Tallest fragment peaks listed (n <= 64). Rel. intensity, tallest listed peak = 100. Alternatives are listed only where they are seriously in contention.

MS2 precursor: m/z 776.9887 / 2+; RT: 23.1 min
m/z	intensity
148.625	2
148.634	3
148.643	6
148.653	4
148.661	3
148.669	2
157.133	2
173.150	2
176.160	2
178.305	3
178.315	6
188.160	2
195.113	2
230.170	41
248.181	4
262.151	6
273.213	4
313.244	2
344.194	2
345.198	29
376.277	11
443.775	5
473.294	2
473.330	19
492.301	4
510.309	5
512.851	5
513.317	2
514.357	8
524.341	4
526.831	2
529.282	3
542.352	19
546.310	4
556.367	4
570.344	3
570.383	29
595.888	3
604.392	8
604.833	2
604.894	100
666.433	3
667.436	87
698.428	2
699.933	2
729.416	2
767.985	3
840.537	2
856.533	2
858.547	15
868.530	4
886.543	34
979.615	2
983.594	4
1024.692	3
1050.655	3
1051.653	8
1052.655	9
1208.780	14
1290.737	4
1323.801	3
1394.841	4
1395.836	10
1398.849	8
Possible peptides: {"(+229.16)-DPSK(+229.16)PPPK(+229.16)": 0.99}
Molecular formula: C63[13C]12H124N13[15N]3O18 | Calculated mass: 1551.9593 Da | Intensity explained: 74% | Cleavages seen: 7 of 7 | Observed mass: 1551.963 Da | Order not shown by the fragments: none
Peak assignments: y1 (376.277), y2 (473.330), y3 (570.383), y4 (667.436), y5 (1024.692), y5 2+ (512.851), y6 2+ (556.367), y7 (1208.780), y7 2+ (604.894), b1 (345.198), b3 (529.282), b4 (886.543), b4 2+ (443.775), b5 (983.594), b5 2+ (492.301), y7-H2O 2+ (595.888), b4-H2O (868.530), a4 (858.547), precursor-H2O 2+ (767.985), PP internal (195.113), PSK(+229.16)-H2O internal (524.341), PSK(+229.16) internal (542.352), cleaved tag (230.170)

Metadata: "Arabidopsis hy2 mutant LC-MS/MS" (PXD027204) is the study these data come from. Sample from Arabidopsis thaliana. Seedlings lysed in urea/SDS buffer, FASP digestion, TMT6 labelling, offline pre-fractionation on Ultimate 3000, nano-LC-MS/MS on Orbitrap Fusion Lumos with EASY-nLC; Proteome Discoverer 2.1 and Scaffold Q+. Proteins were proteolysed with trypsin. How were the spectra acquired? On Orbitrap Fusion Lumos, using HCD.